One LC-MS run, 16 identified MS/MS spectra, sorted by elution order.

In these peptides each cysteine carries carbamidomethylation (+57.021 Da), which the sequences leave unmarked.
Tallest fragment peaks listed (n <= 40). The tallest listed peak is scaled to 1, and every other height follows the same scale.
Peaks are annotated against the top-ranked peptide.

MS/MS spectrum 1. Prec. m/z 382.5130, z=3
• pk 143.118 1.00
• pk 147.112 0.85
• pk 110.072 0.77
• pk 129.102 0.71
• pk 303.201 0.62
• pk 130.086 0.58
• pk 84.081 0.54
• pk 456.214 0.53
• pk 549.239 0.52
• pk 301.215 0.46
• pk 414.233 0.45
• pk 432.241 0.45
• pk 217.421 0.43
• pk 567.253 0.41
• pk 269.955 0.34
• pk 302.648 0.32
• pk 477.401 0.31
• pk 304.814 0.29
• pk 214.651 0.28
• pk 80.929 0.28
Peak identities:
147.112  y1 +K
303.201  y3 +GV
432.241  y4 +E
567.253  b6
129.102  y1-H2O
130.086  y1-NH3
414.233  y4-H2O
549.239  b6-H2O
143.118  a2
84.081  Imm-K-NH3
110.072  Imm-H
Putative IDs:
1. GIHDGSM(ox)EGVK, 90%
Modifications: oxidation on M7; Calculated monoisotopic mass: 1144.5183 Da; Mass error: -1.0 ppm; Explained intensity: 68%; Neutral mass: 1144.517 Da

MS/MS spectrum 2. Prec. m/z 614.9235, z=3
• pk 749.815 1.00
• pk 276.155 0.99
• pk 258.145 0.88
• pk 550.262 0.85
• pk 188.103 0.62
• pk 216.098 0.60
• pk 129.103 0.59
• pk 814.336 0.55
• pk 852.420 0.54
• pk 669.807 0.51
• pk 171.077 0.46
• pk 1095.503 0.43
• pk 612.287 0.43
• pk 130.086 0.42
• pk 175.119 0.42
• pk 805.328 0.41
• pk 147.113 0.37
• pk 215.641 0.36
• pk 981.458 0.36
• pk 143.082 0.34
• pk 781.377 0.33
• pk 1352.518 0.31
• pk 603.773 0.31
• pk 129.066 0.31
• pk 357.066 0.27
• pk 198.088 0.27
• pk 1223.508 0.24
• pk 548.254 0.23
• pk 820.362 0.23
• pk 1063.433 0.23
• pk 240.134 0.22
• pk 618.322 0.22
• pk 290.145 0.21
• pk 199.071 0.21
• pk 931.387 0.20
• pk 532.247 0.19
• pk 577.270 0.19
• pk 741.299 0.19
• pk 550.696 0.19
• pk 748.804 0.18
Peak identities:
147.113  y1 +K
276.155  y2 +E
618.322  y5 +RAD
781.377  y6 +Y
852.420  y7 +A
981.458  y8 +E
1095.503  y9 +N
548.254  y9++
612.287  y10++ +Q
669.807  y11++ +D
749.815  y12++ +C
814.336  y13++ +E
216.098  b2 +NT
129.103  y1-H2O
130.086  y1-NH3
258.145  y2-H2O
603.773  y10-NH3++
741.299  y12-NH3++
805.328  y13-H2O++
198.088  b2-H2O
199.071  b2-NH3
188.103  a2
Putative IDs:
1. NTECDQNEAYRADEK, 99%
Modifications: only the fixed ones; Calculated monoisotopic mass: 1841.7486 Da; Mass error: +0.0 ppm; Explained intensity: 66%; Neutral mass: 1841.749 Da

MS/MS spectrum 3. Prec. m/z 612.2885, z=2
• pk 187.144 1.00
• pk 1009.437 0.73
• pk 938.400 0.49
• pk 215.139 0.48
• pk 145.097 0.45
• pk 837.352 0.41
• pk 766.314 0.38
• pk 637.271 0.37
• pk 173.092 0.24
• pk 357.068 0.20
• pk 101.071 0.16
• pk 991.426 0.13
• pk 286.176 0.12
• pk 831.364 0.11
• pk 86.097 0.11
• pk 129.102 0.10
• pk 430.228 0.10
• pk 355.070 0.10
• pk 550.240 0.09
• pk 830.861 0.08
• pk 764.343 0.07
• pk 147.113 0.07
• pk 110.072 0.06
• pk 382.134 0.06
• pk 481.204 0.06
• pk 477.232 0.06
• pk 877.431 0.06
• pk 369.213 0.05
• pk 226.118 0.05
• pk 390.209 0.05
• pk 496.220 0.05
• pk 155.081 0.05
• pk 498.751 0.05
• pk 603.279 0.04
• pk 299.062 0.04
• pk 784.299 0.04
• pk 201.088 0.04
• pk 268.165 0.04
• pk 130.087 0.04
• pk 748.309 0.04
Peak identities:
390.209  y4
550.240  y5 +C
637.271  y6 +S
766.314  y7 +E
837.352  y8 +A
938.400  y9 +T
1009.437  y10 +A
215.139  b2 +TL
286.176  b3 +A
748.309  y7-H2O
991.426  y10-H2O
496.220  y10-H2O++
268.165  b3-H2O
369.213  b4-H2O
187.144  a2
603.279  precursor-H2O++
145.097  int(AT-CO)
155.081  int(AT-H2O)
173.092  int(AT)
201.088  int(AE)
86.097  Imm-L/I
Putative IDs:
1. TLATAESCTGGR, 99%
Modifications: only the fixed ones; Calculated monoisotopic mass: 1222.5612 Da; Mass error: +1.0 ppm; Explained intensity: 78%; Neutral mass: 1222.562 Da

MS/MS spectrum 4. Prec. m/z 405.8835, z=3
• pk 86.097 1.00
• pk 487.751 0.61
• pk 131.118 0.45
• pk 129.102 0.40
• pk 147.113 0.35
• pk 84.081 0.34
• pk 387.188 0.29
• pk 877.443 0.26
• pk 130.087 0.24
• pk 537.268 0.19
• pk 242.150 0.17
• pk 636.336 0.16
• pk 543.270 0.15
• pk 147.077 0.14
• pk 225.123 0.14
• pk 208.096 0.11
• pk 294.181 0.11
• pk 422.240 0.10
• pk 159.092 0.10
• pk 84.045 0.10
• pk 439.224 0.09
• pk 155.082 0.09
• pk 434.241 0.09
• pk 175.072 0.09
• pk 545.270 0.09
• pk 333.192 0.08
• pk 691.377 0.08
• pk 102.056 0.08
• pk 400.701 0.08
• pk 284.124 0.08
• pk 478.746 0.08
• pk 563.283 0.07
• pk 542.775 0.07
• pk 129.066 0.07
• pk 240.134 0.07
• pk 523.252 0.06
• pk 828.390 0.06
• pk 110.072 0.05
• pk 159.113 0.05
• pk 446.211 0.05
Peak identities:
147.113  y1 +K
333.192  y2 +W
434.241  y3 +T
563.283  y4 +E
691.377  y5 +K
877.443  y7 +GE
439.224  y7++
487.751  y8++ +P
242.150  b2 +LQ
129.102  y1-H2O
130.087  y1-NH3
545.270  y4-H2O
478.746  y8-H2O++
542.775  y9-H2O++
543.270  y9-NH3++
225.123  b2-NH3
636.336  b6-NH3
155.082  int(PG)
284.124  int(PGE)
387.188  int(EKE)
84.045  Imm-E-H2O
84.081  Imm-K-NH3
86.097  Imm-L/I
102.056  Imm-E
159.092  Imm-W
Putative IDs:
1. LQPGEKETWK, 99%
Modifications: none; Calculated monoisotopic mass: 1214.6295 Da; Mass error: -0.7 ppm; Explained intensity: 76%; Neutral mass: 1214.629 Da

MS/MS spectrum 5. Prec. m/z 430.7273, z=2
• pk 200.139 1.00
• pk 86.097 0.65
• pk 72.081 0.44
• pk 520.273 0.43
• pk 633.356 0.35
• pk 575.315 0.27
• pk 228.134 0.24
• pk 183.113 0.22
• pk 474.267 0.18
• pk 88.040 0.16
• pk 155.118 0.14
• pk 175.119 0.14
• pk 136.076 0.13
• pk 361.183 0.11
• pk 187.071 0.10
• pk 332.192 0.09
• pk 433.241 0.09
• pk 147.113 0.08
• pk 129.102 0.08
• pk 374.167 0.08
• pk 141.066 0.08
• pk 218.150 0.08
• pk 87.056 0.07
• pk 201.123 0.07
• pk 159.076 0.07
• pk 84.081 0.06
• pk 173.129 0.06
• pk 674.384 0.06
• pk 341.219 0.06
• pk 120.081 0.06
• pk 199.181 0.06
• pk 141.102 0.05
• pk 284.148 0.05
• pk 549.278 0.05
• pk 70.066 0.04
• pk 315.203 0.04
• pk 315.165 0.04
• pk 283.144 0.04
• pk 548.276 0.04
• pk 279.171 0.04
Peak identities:
175.119  y1 +R
361.183  y3 +AD
474.267  y4 +L
575.315  y5 +T
674.384  y6 +V
187.071  b2 +AD
159.076  a2
72.081  Imm-V
86.097  Imm-L/I
88.040  Imm-D
Putative IDs:
1. ADVTLADR, 99%
Modifications: none; Calculated monoisotopic mass: 859.4399 Da; Mass error: +0.1 ppm; Explained intensity: 36%; Neutral mass: 859.440 Da
Probably co-isolated: NLISTNAK, 2+, precursor 430.75. Ions: y1 147.113, y2 218.150, b2 228.134, y3 332.192, b3 341.219, y4 433.241, y5 520.273, y6 633.356

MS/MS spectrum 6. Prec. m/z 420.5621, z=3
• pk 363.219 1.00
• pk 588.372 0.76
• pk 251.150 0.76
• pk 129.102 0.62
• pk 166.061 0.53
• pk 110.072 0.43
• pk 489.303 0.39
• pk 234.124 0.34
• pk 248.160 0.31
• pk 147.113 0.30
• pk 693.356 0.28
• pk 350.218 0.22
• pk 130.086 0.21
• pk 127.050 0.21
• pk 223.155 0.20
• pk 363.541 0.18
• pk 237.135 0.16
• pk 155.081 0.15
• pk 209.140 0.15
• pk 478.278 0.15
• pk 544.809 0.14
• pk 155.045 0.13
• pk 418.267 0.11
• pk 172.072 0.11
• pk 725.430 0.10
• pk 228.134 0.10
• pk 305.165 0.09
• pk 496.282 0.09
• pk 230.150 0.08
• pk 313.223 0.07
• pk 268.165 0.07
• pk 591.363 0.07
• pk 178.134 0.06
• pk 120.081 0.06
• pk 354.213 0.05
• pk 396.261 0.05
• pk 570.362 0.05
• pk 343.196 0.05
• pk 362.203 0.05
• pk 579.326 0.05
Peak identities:
147.113  y1 +K
362.203  y3 +TN
693.356  y6 +PSF
496.282  y9++ +GLK
544.809  y10++ +P
363.541  y10+++
172.072  b2 +GN
129.102  y1-H2O
130.086  y1-NH3
155.045  b2-NH3
120.081  Imm-F
Putative IDs:
1. GNPGLKPSFTNK, 90%
Modifications: none; Calculated monoisotopic mass: 1258.6670 Da; Mass error: -2.0 ppm; Explained intensity: 24%; Neutral mass: 1258.664 Da
Probably co-isolated: IHVAGLTK, 2+, precursor 419.76. Ions: y2 248.160, b2 251.150, b3 350.218, y4 418.267, b5 478.278, y5 489.303, y6 588.372, b6 591.363, y7 725.430

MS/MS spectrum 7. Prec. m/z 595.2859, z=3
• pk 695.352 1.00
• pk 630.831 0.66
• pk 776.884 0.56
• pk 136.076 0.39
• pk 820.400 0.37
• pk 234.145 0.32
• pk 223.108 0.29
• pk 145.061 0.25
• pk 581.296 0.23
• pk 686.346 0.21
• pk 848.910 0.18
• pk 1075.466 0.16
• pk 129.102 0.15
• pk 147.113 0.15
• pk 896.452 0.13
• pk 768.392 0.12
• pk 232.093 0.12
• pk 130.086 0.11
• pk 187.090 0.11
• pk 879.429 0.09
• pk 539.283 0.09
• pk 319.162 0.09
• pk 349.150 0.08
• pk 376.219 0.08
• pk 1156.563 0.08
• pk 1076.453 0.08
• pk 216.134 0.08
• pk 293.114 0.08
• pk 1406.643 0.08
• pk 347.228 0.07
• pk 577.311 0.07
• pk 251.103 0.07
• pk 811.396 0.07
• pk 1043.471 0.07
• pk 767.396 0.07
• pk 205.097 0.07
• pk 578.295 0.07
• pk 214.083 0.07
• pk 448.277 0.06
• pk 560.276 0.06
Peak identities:
147.113  y1 +K
234.145  y2 +S
347.228  y3 +L
448.277  y4 +T
581.296  y10++
630.831  y11++ +V
695.352  y12++ +E
776.884  y13++ +Y
820.400  y14++ +S
848.910  y15++ +G
145.061  b2 +SG
232.093  b3 +S
129.102  y1-H2O
130.086  y1-NH3
216.134  y2-H2O
686.346  y12-H2O++
811.396  y14-H2O++
214.083  b3-H2O
223.108  int(SY-CO)
251.103  int(SY)
293.114  int(YE)
136.076  Imm-Y
Putative IDs:
1. SGSYEVNDRAEQTLSK, 99%
Modifications: none; Calculated monoisotopic mass: 1782.8384 Da; Mass error: -1.4 ppm; Explained intensity: 77%; Neutral mass: 1782.836 Da

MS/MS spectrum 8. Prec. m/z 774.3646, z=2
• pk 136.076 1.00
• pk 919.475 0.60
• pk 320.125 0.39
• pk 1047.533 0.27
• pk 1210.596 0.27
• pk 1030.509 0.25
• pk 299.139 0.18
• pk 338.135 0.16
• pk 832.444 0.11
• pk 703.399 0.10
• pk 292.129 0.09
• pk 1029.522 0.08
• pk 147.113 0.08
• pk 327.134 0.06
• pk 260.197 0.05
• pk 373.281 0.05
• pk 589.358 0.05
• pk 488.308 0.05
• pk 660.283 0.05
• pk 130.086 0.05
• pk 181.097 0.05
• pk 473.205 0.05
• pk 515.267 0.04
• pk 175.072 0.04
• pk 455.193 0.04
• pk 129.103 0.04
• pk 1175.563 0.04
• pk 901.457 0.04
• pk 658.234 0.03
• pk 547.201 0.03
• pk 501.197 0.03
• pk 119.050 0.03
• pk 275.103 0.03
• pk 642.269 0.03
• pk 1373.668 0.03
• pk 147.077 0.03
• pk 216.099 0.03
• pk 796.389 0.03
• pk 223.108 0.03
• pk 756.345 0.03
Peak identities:
147.113  y1 +K
260.197  y2 +I
373.281  y3 +L
488.308  y4 +D
589.358  y5 +T
703.399  y6 +N
832.444  y7 +E
919.475  y8 +S
1047.533  y9 +Q
1210.596  y10 +Y
1373.668  y11 +Y
175.072  b2 +SS
338.135  b3 +Y
501.197  b4 +Y
129.103  y1-H2O
130.086  y1-NH3
901.457  y8-H2O
1029.522  y9-H2O
1030.509  y9-NH3
515.267  y9-H2O++
320.125  b3-H2O
147.077  a2
473.205  a4
216.099  int(QS)
292.129  int(YQ)
299.139  int(YY-CO)
327.134  int(YY)
455.193  int(YYQ)
136.076  Imm-Y
Putative IDs:
1. SSYYQSENTDLIK, 99%
Modifications: none; Calculated monoisotopic mass: 1546.7151 Da; Mass error: -0.3 ppm; Explained intensity: 92%; Neutral mass: 1546.715 Da

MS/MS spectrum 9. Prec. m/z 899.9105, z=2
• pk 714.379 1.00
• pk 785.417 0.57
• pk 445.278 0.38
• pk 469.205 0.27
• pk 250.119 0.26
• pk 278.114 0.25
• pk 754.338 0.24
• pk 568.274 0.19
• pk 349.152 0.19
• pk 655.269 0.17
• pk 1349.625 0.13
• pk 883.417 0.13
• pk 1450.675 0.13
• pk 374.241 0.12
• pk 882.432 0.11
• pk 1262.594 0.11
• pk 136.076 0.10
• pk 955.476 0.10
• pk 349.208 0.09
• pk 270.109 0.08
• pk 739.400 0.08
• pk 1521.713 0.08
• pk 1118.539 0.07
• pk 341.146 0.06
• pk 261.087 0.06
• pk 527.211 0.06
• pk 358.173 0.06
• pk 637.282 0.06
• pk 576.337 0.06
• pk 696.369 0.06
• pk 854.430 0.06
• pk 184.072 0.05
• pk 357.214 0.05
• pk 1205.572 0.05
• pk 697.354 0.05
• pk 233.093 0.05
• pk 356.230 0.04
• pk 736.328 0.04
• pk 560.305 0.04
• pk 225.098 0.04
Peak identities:
349.208  y3 +TTK
576.337  y5 +NI
739.400  y6 +Y
854.430  y7 +D
955.476  y8 +T
1118.539  y9 +Y
1205.572  y10 +S
1262.594  y11 +G
1349.625  y12 +S
1450.675  y13 +T
1521.713  y14 +A
278.114  b2 +NY
349.152  b3 +A
261.087  b2-NH3
250.119  a2
136.076  Imm-Y
Putative IDs:
1. NYATSGSYTDYNITTK, 99%
Modifications: none; Calculated monoisotopic mass: 1797.8057 Da; Mass error: +0.4 ppm; Explained intensity: 31%; Neutral mass: 1797.806 Da

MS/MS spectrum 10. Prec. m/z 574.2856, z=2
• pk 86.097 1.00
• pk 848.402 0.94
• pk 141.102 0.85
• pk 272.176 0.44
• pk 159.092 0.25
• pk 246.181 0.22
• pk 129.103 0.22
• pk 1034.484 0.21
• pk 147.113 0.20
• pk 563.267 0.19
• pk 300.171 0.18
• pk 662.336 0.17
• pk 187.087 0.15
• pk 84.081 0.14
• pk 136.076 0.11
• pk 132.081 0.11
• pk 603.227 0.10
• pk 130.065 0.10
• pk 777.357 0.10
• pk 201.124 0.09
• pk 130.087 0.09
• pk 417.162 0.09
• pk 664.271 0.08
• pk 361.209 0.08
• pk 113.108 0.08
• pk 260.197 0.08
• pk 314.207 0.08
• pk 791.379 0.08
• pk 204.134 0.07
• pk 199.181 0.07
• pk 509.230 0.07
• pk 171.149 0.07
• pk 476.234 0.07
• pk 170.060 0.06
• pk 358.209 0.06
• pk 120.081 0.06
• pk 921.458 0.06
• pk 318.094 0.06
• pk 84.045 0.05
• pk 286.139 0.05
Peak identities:
147.113  y1 +K
246.181  y2 +V
361.209  y3 +D
476.234  y4 +D
563.267  y5 +S
662.336  y6 +V
791.379  y7 +E
848.402  y8 +G
1034.484  y9 +W
300.171  b2 +IW
129.103  y1-H2O
130.087  y1-NH3
509.230  y9-NH3++
272.176  a2
286.139  int(GEV)
318.094  int(SDD)
417.162  int(VSDD)
84.045  Imm-E-H2O
84.081  Imm-K-NH3
86.097  Imm-L/I
159.092  Imm-W
Putative IDs:
1. IWGEVSDDVK, 99%
Modifications: none; Calculated monoisotopic mass: 1146.5557 Da; Mass error: +0.8 ppm; Explained intensity: 67%; Neutral mass: 1146.557 Da

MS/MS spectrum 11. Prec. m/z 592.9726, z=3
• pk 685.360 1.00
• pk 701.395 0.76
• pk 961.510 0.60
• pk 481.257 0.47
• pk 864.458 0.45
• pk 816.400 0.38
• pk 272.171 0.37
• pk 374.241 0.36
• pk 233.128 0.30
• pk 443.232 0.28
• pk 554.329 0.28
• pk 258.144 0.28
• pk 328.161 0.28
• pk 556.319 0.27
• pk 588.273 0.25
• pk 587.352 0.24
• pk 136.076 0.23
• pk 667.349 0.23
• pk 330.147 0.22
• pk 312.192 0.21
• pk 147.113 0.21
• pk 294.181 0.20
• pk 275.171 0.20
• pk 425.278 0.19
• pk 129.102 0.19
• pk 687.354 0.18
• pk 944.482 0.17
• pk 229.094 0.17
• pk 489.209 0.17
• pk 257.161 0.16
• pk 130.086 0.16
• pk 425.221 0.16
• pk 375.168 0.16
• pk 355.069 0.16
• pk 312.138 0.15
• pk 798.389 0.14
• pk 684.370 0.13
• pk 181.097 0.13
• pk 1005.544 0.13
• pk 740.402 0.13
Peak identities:
147.113  y1 +K
275.171  y2 +Q
374.241  y3 +V
587.352  y5 +NV
294.181  y5++
701.395  y6 +N
864.458  y7 +Y
961.510  y8 +P
481.257  y8++
330.147  b3 +MPT
443.232  b4 +I
556.319  b5 +I
685.360  b6 +E
816.400  b7 +M
129.102  y1-H2O
130.086  y1-NH3
257.161  y2-H2O
258.144  y2-NH3
684.370  y6-NH3
944.482  y8-NH3
312.138  b3-H2O
425.221  b4-H2O
667.349  b6-H2O
798.389  b7-H2O
229.094  int(NN)
312.192  int(PTI)
328.161  int(NNV)
375.168  int(PYN)
425.278  int(PTII)
489.209  int(PYNN)
136.076  Imm-Y
Putative IDs:
1. MPTIIEMPYNNVVQK, 98%
Modifications: none; Calculated monoisotopic mass: 1775.8950 Da; Mass error: +0.5 ppm; Explained intensity: 82%; Neutral mass: 1775.896 Da

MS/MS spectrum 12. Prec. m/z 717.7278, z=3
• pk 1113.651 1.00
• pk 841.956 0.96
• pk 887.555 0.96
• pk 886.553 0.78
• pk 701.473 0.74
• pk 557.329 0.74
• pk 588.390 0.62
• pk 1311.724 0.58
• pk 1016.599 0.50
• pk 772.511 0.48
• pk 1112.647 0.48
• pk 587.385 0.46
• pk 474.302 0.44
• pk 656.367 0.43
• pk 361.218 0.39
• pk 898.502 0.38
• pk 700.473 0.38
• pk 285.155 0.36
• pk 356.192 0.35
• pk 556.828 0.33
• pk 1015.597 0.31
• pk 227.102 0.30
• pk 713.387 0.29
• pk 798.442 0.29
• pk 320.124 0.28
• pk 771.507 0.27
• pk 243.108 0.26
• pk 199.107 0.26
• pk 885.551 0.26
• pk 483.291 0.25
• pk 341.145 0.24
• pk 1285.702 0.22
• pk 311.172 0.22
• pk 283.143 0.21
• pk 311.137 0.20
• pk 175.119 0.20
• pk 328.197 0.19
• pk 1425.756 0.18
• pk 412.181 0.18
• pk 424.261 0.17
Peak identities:
1311.724  y11
656.367  y11++
1425.756  y12 +N
713.387  y12++
798.442  y14++ +GI
841.956  y15++ +S
898.502  y16++ +I
285.155  b3 +IGN
356.192  b4 +A
328.197  a4
243.108  int(GNA)
341.145  int(PQD)
Putative IDs:
1. IGNAISGINPQDIDRIDVLK, 90%
Modifications: none; Calculated monoisotopic mass: 2150.1695 Da; Mass error: -3.7 ppm; Explained intensity: 28%; Neutral mass: 2150.162 Da

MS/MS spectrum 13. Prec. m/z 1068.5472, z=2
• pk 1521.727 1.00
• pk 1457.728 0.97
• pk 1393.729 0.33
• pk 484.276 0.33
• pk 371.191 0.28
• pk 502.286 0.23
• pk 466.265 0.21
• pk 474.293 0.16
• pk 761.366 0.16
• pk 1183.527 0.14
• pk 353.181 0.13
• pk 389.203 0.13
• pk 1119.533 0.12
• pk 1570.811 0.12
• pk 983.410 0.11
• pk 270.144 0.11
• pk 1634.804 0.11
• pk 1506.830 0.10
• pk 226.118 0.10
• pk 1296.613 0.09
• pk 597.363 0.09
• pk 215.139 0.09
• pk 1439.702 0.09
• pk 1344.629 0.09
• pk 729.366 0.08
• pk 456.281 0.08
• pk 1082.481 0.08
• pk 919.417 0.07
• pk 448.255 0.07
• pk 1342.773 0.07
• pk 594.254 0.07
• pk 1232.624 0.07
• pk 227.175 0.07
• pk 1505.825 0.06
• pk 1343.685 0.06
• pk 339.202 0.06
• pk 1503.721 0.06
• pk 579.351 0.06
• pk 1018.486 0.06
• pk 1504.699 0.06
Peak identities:
594.254  y5
983.410  y8 +EM(ox)I
1082.481  y9 +V
1183.527  y10 +T
1296.613  y11 +L
1521.727  y13 +PQ
761.366  y13++
1634.804  y14 +I
215.139  b2 +LT
389.203  b4 +SS
502.286  b5 +I
919.417  y8-CH4SO
1018.486  y9-CH4SO
1119.533  y10-CH4SO
1232.624  y11-CH4SO
1457.728  y13-CH4SO
1503.721  y13-H2O
1504.699  y13-NH3
729.366  y13-CH4SO++
1570.811  y14-CH4SO
371.191  b4-H2O
484.276  b5-H2O
597.363  b6-H2O
474.293  a5
226.118  int(PQ)
227.175  int(II)
339.202  int(IPQ)
Putative IDs:
1. LTSSIIPQLTVEM(ox)INDM(ox)AK, 99%
Modifications: oxidation on M13 and oxidation on M17; Calculated monoisotopic mass: 2135.0854 Da; Mass error: -2.6 ppm; Explained intensity: 77%; Neutral mass: 2135.080 Da

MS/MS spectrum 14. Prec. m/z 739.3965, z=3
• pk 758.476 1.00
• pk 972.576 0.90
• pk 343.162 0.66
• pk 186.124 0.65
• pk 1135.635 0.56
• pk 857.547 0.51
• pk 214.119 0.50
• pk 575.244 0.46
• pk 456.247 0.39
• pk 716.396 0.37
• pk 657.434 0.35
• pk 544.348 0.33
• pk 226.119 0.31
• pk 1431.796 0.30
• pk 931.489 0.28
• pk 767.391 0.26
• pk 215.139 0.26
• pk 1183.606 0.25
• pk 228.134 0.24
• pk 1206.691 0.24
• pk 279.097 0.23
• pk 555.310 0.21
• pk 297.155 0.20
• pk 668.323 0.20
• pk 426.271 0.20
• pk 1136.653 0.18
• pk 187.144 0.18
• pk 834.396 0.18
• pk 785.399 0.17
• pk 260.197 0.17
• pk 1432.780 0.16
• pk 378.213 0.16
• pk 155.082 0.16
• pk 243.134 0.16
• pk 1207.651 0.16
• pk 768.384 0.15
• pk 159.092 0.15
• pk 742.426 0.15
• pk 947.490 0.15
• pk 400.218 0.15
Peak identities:
260.197  y2 +IK
544.348  y5 +NAV
657.434  y6 +I
758.476  y7 +T
857.547  y8 +V
972.576  y9 +D
1135.635  y10 +Y
1206.691  y11 +A
1431.796  y14 +PGA
716.396  y14++
214.119  b2 +NV
343.162  b3 +E
456.247  b4 +L
555.310  b5 +V
785.399  b7 +TE
767.391  b7-H2O
768.384  b7-NH3
186.124  a2
155.082  int(PG)
187.144  int(TI-CO)
215.139  int(TI)
226.119  int(PGA)
228.134  int(IN)
243.134  int(EL)
279.097  int(YD)
297.155  int(PGAA)
400.218  int(TINA)
575.244  int(PGAAYD)
Putative IDs:
1. NVELVTEPGAAYDVTINAVIK, 99%
Modifications: none; Calculated monoisotopic mass: 2215.1736 Da; Mass error: -2.7 ppm; Explained intensity: 82%; Neutral mass: 2215.168 Da

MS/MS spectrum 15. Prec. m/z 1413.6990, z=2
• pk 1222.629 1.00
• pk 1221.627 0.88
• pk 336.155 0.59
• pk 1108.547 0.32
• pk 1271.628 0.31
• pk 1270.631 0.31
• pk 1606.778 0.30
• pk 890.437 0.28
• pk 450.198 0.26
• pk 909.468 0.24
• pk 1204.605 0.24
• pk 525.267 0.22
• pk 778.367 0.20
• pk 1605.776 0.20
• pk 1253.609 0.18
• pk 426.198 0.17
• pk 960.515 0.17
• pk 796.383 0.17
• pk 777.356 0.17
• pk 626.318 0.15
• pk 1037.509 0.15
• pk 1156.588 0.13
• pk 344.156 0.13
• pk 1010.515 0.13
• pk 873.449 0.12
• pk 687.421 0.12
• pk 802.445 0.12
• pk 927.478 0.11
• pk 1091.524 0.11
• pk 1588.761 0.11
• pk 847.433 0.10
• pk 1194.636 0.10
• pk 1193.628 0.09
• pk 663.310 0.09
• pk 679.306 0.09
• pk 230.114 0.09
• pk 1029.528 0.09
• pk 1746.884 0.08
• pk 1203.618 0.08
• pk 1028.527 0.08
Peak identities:
336.155  y3 +PGY
450.198  y4 +N
679.306  y6 +TQ
1605.776  y15
663.310  b6
777.356  b7 +N
890.437  b8 +I
1037.509  b9 +F
1108.547  b10 +A
1221.627  b11 +I
873.449  b16++
1588.761  y15-NH3
1091.524  b10-NH3
1203.618  b11-H2O
1204.605  b11-NH3
1193.628  a11
230.114  int(TQ)
344.156  int(TQN)
426.198  int(PAEQ)
525.267  int(PAEQV)
626.318  int(PAEQVT)
1194.636  a11 isotope
1222.629  b11 isotope
1606.778  y15 isotope
Putative IDs:
1. NFSADKNIFAIPAEQVTSTITQNPGY, 90%
Modifications: none; Calculated monoisotopic mass: 2825.3872 Da; Mass error: -1.3 ppm; Explained intensity: 70%; Neutral mass: 2825.383 Da

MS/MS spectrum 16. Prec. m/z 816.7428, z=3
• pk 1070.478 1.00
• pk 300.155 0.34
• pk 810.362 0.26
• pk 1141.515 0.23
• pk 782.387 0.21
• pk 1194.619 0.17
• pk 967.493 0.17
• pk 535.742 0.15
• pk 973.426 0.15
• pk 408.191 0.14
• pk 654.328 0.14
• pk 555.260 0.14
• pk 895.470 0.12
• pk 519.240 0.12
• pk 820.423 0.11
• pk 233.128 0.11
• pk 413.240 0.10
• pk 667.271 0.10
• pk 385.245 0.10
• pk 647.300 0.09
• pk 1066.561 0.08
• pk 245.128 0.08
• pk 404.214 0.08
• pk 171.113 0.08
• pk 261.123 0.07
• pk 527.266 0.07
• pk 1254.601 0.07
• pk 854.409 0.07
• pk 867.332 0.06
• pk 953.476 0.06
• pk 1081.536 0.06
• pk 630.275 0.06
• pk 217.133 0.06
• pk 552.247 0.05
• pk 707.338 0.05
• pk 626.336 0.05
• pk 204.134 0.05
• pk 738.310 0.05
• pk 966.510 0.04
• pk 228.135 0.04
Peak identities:
204.134  y2 +GK
404.214  y4 +AE
519.240  y5 +D
647.300  y6 +Q
810.362  y7 +Y
973.426  y8 +Y
1070.478  y9 +P
535.742  y9++
1141.515  y10 +A
1254.601  y11 +I
171.113  b2 +LG
300.155  b3 +E
413.240  b4 +I
820.423  b7 +PFY
967.493  b8 +F
1066.561  b9 +V
1194.619  b10 +Q
630.275  y6-NH3
385.245  a4
217.133  int(PF-CO)
228.135  int(VQ)
233.128  int(PY-CO)
245.128  int(PF)
261.123  int(PY)
408.191  int(PFY)
552.247  int(PYYQ)
555.260  int(PFYF)
654.328  int(PFYFV)
667.271  int(PYYQD)
738.310  int(PYYQDA)
782.387  int(PFYFVQ)
Putative IDs:
1. LGEIPFYFVQIAPYYQDAEGK, 99%
Modifications: none; Calculated monoisotopic mass: 2447.2049 Da; Mass error: +0.7 ppm; Explained intensity: 89%; Neutral mass: 2447.207 Da

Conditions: This sample is of Segatella baroniae B14 origin. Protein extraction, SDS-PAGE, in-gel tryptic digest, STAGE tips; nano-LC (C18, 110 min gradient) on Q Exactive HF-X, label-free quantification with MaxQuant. Recorded for this sample: strain: B14; material: cells; medium: M2-B. Digestion enzyme: trypsin. Spectra were acquired by HCD fragmentation.